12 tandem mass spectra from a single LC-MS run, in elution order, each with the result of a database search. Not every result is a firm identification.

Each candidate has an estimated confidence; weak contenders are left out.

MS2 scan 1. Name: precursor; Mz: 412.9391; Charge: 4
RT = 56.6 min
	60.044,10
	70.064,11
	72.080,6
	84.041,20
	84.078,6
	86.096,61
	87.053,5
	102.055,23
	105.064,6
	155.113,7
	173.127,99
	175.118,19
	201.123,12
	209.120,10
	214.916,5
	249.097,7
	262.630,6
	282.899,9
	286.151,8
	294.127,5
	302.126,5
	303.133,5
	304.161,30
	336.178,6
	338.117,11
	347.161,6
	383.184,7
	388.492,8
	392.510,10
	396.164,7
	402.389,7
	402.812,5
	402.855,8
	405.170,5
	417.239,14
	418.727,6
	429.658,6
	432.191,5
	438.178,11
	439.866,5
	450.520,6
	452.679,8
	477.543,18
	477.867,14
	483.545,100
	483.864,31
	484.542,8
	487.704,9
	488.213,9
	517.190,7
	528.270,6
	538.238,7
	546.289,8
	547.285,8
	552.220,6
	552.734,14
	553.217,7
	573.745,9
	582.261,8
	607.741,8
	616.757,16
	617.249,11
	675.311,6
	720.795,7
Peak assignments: 483.545: y12^3+, 173.127: a2, 86.096: imm. L/I, 304.161: y2, 102.055: imm. E, 175.118: y1, 616.757: b11^2+, 417.239: y3, 201.123: b2, 438.178: b8^2+, 60.044: a1, 573.745: y9-17^2+, 546.289: y4, 582.261: y9^2+, 286.151: y2-18, 72.080: imm. V, 528.270: y4-18, 450.520: y11^3+
Top candidate: SIVGEHVDVEELER with a calcium ion in place of two protons (+37.947 Da) (unlocalised) (very likely, 90%)
Organism: Haloferax mediterranei

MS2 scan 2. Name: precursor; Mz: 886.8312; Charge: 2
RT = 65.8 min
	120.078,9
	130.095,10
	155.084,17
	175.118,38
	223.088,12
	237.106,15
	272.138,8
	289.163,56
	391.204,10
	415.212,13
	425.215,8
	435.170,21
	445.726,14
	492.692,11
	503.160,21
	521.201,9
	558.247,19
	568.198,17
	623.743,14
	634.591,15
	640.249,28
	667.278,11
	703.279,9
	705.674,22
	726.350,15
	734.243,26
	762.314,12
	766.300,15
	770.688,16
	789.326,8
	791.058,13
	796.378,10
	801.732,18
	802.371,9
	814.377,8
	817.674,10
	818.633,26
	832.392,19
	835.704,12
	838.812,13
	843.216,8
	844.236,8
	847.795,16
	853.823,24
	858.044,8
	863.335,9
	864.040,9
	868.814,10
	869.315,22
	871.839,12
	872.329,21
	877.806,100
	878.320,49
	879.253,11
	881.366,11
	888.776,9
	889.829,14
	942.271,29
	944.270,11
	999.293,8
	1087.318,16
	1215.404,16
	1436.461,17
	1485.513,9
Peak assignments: 289.163: y2, 878.320: precursor-17^2+, 175.118: y1, 942.271: b7, 640.249: b5-18, 1215.404: b10, 726.350: y7-18, 492.692: y9^2+, 120.078: imm. F, 272.138: y2-17, 814.377: y8-17
Top candidate: SYFEMMDSSVPGDNR with a calcium ion in place of two protons (+37.947 Da); the site is not settled (long shot, 30%)

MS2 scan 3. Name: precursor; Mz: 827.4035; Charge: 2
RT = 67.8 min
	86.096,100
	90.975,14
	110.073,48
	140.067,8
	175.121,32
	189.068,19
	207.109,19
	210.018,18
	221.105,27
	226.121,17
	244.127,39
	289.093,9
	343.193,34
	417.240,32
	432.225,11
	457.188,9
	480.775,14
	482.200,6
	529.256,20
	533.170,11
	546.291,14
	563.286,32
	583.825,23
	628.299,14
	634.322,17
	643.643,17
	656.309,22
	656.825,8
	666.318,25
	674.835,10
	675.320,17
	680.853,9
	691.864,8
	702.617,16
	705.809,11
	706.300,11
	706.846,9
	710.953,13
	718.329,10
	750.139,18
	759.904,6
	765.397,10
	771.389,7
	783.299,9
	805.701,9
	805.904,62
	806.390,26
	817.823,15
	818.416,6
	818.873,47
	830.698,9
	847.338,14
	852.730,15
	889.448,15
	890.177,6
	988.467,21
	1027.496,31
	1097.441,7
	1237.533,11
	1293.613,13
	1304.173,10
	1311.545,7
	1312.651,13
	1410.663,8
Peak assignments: 86.096: imm. L/I, 110.073: imm. H, 244.127: b2, 343.193: b3, 563.286: y9^2+, 417.240: y3, 175.121: y1, 666.318: b6, 656.309: y11^2+, 529.256: b5, 226.121: b2-18, 675.320: y5, 546.291: y4, 1293.613: y11-18, 765.397: b7, 1410.663: y12, 818.416: precursor-18^2+
Top candidate: [Carbamyl]-SIVGEHVDVEELER (very likely, 85%)
Theoretical neutral mass: 1652.8006 Da
Matched intensity: 40%
Bonds covered: 9 of 13
Organism: Haloferax mediterranei

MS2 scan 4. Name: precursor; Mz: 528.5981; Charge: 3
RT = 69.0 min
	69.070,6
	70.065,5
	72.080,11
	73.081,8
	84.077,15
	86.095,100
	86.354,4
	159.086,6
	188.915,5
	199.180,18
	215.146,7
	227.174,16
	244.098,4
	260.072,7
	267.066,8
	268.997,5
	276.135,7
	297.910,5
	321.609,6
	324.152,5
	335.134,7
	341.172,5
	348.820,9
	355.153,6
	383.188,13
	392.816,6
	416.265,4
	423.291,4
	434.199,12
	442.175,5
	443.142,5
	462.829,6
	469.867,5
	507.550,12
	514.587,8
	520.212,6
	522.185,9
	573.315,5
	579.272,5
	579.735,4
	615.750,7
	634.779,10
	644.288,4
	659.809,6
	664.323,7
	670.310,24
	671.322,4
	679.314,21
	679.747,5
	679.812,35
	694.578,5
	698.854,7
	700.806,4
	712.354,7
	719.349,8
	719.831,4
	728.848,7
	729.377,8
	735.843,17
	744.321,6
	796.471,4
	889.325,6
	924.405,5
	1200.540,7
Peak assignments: -
Top candidate: not identified

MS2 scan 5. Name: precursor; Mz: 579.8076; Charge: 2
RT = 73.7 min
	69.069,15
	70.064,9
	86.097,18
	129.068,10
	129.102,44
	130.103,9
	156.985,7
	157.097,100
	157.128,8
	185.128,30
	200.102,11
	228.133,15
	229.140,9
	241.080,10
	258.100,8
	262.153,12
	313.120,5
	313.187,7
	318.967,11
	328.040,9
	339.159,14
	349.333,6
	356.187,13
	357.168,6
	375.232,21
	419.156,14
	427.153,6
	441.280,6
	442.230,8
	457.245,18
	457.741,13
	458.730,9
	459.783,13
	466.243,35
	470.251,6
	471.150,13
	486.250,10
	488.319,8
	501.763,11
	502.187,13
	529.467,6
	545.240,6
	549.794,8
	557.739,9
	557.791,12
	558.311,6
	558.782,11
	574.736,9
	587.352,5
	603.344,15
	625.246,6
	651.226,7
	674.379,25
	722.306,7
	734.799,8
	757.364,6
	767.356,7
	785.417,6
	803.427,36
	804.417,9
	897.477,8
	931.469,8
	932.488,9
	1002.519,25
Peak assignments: 157.097: b1, 129.102: a1, 803.427: y7, 466.243: y8^2+, 1002.519: y9, 674.379: y6, 375.232: y3, 457.245: y8-18^2+, 86.097: imm. L/I, 228.133: b2, 603.344: y5, 457.741: y8-17^2+, 356.187: b3, 262.153: y2, 200.102: int. AQ, 501.763: y9^2+, 488.319: y4, 897.477: b8, 931.469: y8, 767.356: b7-17, 785.417: y7-18
Top candidate: [Carbamyl]-IAQEADLLSR (very likely, 90%)
Theoretical neutral mass: 1157.6041 Da
Matched intensity: 53%
Bonds covered: 8 of 9
Organism: Haloferax mediterranei

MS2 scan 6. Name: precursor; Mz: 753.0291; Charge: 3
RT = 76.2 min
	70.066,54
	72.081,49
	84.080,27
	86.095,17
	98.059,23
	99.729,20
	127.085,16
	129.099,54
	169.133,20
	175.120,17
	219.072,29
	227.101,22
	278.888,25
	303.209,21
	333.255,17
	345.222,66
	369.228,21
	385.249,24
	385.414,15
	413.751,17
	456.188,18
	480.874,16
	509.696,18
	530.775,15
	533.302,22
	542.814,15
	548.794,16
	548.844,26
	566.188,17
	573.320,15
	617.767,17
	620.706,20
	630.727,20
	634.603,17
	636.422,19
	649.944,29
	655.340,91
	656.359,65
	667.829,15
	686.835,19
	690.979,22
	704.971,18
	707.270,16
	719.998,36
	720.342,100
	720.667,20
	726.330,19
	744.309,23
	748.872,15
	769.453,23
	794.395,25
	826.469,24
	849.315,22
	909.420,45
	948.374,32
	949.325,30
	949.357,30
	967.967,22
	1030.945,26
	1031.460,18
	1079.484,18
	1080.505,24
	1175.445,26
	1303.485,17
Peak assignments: 345.222: y3, 70.066: imm. P, 72.081: imm. V, 909.420: y16^2+, 719.998: y19^3+, 948.374: b8, 84.080: imm. K-17, 794.395: y14^2+, 826.469: y8, 769.453: y7, 533.302: y10-18^2+, 169.133: a2, 456.188: int. PGWD, 1079.484: y19^2+, 175.120: y1, 1303.485: b11, 86.095: imm. L/I
Top candidate: VPGWDDYDPEEKGPVLN[Deamidated]GLR (likely, 75%)

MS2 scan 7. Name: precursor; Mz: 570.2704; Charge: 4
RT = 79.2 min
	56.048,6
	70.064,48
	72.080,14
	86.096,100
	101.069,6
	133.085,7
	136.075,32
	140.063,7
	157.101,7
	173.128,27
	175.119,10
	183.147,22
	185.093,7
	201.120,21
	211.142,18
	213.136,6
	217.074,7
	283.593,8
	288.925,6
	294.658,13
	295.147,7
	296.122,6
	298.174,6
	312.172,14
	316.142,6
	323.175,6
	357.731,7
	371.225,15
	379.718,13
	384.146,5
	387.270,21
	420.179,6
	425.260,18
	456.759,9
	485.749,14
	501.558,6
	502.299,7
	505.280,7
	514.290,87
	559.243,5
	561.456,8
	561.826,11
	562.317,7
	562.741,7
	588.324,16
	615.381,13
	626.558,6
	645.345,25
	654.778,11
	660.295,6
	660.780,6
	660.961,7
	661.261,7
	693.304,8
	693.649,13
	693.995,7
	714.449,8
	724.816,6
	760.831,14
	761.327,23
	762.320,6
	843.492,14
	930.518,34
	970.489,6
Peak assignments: 86.096: imm. L/I, 70.064: imm. P, 136.075: imm. Y, 173.128: a2, 645.345: y5, 201.120: b2, 425.260: y3, 588.324: y4, 72.080: imm. V, 312.172: y2, 379.718: y6^2+, 175.119: y1, 295.147: y2-17, 213.136: y3^2+, 323.175: y5^2+, 660.295: y17^3+
Top candidate: TVVDGEQVVDLDPDIGYLHR plus a calcium ion in place of two protons (+37.947 Da), site not determined (toss-up, 40%)

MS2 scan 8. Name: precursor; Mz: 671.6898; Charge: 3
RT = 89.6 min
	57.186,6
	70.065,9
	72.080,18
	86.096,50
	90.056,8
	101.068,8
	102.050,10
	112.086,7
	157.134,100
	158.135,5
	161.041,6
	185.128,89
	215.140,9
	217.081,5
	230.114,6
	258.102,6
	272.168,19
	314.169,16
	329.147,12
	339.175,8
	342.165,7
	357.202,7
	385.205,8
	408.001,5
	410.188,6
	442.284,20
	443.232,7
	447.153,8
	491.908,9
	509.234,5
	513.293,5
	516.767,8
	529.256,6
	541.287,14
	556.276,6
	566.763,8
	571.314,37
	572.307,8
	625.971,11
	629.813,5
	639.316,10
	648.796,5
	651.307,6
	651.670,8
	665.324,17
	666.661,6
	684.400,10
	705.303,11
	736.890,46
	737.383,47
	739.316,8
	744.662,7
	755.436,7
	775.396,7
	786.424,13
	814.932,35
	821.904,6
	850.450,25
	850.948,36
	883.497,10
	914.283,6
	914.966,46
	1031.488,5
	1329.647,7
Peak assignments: 157.134: a2, 185.128: b2, 86.096: imm. L/I, 736.890: y13^2+, 914.966: y17^2+, 571.314: y5, 850.948: y16^2+ iso1, 814.932: y15^2+, 850.450: y16^2+, 442.284: y4, 272.168: y2, 72.080: imm. V, 314.169: b3, 541.287: b6, 786.424: y14^2+, 684.400: y6, 883.497: y8, 70.065: imm. P, 385.205: b4, 112.086: imm. R-17, 755.436: y7, 1329.647: b13, 158.135: a2 iso1, 629.813: y11-18^2+
Top candidate: ALEAGVPVEEIQAIEAVPR with a sodium ion in place of a proton (+21.982 Da) (unlocalised) (very likely, 90%)
Organism: Haloferax mediterranei

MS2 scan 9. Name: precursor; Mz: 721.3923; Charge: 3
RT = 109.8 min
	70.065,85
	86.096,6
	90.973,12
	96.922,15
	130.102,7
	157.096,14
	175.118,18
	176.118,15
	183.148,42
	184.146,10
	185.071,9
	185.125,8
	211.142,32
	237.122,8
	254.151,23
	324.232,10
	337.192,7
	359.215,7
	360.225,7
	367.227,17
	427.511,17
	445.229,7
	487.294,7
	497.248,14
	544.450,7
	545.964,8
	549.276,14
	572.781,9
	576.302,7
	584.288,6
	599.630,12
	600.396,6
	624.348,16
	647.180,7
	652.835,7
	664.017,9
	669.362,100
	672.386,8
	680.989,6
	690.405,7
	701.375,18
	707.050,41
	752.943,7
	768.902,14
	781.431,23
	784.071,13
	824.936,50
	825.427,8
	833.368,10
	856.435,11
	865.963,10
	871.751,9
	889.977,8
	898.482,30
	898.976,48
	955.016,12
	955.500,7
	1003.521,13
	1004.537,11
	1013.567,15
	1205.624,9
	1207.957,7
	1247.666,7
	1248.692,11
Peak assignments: 669.362: y19^3+, 70.065: imm. P, 824.936: y16^2+, 898.976: y17^2+ iso1, 898.482: y17^2+, 254.151: b2, 781.431: y15^2+, 175.118: y1, 367.227: b3, 624.348: y11^2+, 1013.567: y9, 157.096: b1, 1003.521: y19^2+, 955.016: y18^2+, 672.386: y12-17^2+, 889.977: y17-17^2+, 487.294: y4, 1247.666: y11, 86.096: imm. L/I
Top candidate: [Carbamyl]-LPIFSGSGLPHNDLALQIAR (toss-up, 40%)

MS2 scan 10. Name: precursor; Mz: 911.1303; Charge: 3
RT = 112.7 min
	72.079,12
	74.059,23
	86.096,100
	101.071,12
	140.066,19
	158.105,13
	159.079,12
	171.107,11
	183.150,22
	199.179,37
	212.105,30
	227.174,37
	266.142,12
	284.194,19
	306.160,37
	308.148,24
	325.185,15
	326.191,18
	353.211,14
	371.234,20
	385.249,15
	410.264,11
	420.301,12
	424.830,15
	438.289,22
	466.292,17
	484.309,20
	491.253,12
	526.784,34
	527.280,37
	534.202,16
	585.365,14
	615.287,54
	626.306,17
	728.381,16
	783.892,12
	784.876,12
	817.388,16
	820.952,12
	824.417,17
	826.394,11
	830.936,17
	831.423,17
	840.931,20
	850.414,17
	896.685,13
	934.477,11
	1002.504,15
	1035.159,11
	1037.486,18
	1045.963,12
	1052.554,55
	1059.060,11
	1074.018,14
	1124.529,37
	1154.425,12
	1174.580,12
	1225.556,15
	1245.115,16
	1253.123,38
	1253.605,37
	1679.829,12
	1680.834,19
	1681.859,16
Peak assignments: 86.096: imm. L/I, 1052.554: y9, 615.287: y5, 1253.123: y23^2+, 1124.529: y20^2+, 227.174: b2, 199.179: a2, 306.160: y2, 526.784: y9^2+, 308.148: y5^2+, 74.059: imm. T, 484.309: b5, 840.931: y15-18^2+, 1680.834: y15-18, 284.194: b3, 728.381: y6, 385.249: b4, 325.185: int. IPN, 1074.018: y19^2+, 585.365: b6, 72.079: imm. V, 1679.829: b16
Top candidate: LIGTVTGEVYPIEDGIPNLLPPDMR with a sodium ion in place of a proton (+21.982 Da); the site is not settled (toss-up, 40%)

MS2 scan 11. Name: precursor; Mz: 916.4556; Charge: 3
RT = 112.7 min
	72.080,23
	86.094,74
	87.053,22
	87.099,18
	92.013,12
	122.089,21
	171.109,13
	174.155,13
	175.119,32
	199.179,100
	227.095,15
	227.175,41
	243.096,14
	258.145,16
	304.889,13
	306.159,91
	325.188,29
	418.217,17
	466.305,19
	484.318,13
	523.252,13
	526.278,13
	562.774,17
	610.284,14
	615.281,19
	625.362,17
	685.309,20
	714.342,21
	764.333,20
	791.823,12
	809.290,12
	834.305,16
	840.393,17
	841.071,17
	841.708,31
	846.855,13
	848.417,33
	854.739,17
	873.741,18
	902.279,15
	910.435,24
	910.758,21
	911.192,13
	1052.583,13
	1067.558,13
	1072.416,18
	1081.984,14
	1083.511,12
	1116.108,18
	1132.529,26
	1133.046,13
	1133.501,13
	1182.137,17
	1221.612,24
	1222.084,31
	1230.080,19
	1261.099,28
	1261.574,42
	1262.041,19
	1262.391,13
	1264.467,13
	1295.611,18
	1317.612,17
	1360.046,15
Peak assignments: 199.179: a2, 306.159: y2, 86.094: imm. L/I, 227.175: b2, 175.119: y1, 325.188: int. IPN, 1261.099: y23^2+, 1132.529: y20^2+, 72.080: imm. V, 466.305: b5-18, 841.071: y23^3+, 258.145: int. GTV
Top candidate: LIGTVTGEVYPIEDGIPNLLPPDMR, carrying a calcium ion in place of two protons (+37.947 Da) at an undetermined site (long shot, 30%)

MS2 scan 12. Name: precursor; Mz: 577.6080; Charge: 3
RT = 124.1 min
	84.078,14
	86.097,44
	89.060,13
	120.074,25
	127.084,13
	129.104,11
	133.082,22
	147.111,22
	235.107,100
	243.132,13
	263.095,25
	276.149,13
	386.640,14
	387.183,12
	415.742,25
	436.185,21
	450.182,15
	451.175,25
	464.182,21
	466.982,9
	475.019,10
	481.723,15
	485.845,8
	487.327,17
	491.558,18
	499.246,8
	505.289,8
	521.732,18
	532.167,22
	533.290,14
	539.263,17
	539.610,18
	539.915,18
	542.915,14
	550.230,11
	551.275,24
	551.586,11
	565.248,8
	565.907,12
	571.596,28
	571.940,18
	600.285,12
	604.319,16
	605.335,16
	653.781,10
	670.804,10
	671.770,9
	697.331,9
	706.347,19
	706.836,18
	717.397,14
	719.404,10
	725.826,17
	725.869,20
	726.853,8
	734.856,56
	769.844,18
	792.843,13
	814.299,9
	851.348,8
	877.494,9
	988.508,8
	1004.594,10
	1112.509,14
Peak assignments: 235.107: a2, 734.856: y14^2+, 86.097: imm. L/I, 571.596: precursor-18^3+, 263.095: b2, 415.742: y8^2+, 147.111: y1, 725.869: y14-18^2+, 706.347: y13^2+, 571.940: precursor-17^3+, 539.263: y15^3+, 604.319: y6, 717.397: y7, 1112.509: y10, 533.290: y5, 276.149: y2, 387.183: int. GSIE, 697.331: y13-18^2+
Top candidate: DFGSLVDELLAGSIEK + a calcium ion in place of two protons (+37.947 Da) (site open) (toss-up, 40%)

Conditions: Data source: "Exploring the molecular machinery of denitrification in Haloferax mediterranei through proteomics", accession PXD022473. The specimen is from Haloferax mediterranei ATCC 33500. Sample details: strain: R-4 (ATCC 33500); material: membrane fraction (detergent micelles); genotype: wild type; treatment: anaerobic with 50 mM nitrate (denitrifying); time: 6 days anaerobic incubation; medium: 20% salt water with 0.5% yeast extract; extract: Triton X-100 solubilised membrane proteins; method: reversed-phase peptide LC, positive ESI QTOF, Auto MS/MS. Digested with trypsin. For these spectra the fragmentation method was CID.